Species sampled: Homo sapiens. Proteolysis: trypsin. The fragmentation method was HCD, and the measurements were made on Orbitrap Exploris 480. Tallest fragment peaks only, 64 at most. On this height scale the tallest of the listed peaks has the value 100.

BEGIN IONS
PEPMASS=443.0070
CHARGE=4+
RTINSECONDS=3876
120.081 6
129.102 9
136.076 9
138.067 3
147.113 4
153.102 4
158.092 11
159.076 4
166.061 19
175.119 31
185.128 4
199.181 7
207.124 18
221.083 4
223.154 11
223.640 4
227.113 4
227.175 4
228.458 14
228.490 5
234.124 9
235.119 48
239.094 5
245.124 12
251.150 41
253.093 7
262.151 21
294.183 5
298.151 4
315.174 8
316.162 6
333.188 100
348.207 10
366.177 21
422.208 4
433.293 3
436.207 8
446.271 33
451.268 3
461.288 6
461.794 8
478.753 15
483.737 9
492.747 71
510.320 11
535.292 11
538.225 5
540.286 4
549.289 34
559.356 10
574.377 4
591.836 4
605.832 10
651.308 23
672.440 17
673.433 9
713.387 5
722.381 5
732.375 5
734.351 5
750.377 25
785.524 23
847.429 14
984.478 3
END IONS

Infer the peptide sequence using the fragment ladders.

The precursor sits at m/z 443.0070 with charge 4+, so the neutral mass is 1767.999 Da.

Reading from the C-terminal end, the y series starts at water plus a proton (19.018):
y1 175.119: +156.101 = R
y2 262.151: +87.032 = S
y3 333.188: +71.037 = A
y4 446.271: +113.083 = L/I
y5 559.356: +113.085 = L/I
y6 672.440: +113.084 = L/I
y7 785.524: +113.084 = L/I
End of the y ladder to MH+: 983.48 = a gap that this step does not resolve

The b-ion series, read from the N-terminus, with a start of 1.007 (one proton):
b2 251.150: +250.143 = a gap that may be H + L/I (this step gives no order)
b3 366.177: +115.027 = D
b(n) 651.308: +285.131 = a gap that may be E + R, or V + W (this step gives no order)
b(n) 750.377: +99.069 = V
b(n) 847.429: +97.052 = P

From b 847.429, y 785.524 and the neutral mass: 137.06 = H

Result: (250.143 Da)D(285.131 Da)VPHLLLLASR, incomplete where a mass is shown. Any L could be I.

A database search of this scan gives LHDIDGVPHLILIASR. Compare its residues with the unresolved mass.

LH weighs 250.143, for the gap of 250.143.
IDG weighs 285.132, for the gap of 285.131.
The peptide's calculated mass is 1768.000 Da.

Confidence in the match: confident, 99%
Fragment assignments:
| m/z | ion |
|---|---|
| 158.092 | y1-17 |
| 159.076 | internal AS |
| 175.119 | y1 |
| 185.128 | internal IA |
| 199.181 | internal LI-28 |
| 207.124 | internal PH-28 |
| 223.154 | a2 |
| 223.640 | y4(2+) |
| 227.175 | internal LI |
| 235.119 | internal PH |
| 245.124 | y2-17 |
| 251.150 | b2 |
| 253.093 | internal HD |
| 262.151 | y2 |
| 315.174 | y3-18 |
| 316.162 | y3-17 |
| 333.188 | y3 |
| 366.177 | b3 |
| 446.271 | y4 |
| 461.288 | internal PHLI |
| 461.794 | y8(2+) |
| 483.737 | b9-18(2+) |
| 492.747 | b9(2+) |
| 510.320 | y9(2+) |
| 540.286 | b10-18(2+) |
| 549.289 | b10(2+) |
| 559.356 | y5 |
| 605.832 | b11(2+) |
| 651.308 | b6 |
| 672.440 | y6 |
| 722.381 | a7 |
| 750.377 | b7 |
| 785.524 | y7 |
| 847.429 | b8 |